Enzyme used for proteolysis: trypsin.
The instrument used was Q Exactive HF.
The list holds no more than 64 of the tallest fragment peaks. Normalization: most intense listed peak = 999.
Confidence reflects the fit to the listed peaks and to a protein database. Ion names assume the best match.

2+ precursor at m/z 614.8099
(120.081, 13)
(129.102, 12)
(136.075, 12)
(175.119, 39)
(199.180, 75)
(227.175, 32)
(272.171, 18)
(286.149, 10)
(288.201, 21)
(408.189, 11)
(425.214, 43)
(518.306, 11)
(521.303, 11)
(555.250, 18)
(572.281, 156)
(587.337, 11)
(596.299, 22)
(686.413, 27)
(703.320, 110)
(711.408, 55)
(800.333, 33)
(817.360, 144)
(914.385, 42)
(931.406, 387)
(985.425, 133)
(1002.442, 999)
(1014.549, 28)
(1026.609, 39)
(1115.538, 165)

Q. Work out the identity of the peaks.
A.
175.119 y(1) +R
425.214 y(3) +SY
572.281 y(4) +F
703.320 y(5) +M
817.360 y(6) +N
931.406 y(7) +N
1002.442 y(8) +A
227.175 b(2) +LL
408.189 y(3)-17
555.250 y(4)-17
800.333 y(6)-17
914.385 y(7)-17
985.425 y(8)-17
199.180 a(2)
120.081 immonium F
136.075 immonium Y

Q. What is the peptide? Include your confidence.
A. LLANNMFSYR, probability 99%

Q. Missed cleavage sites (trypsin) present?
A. None.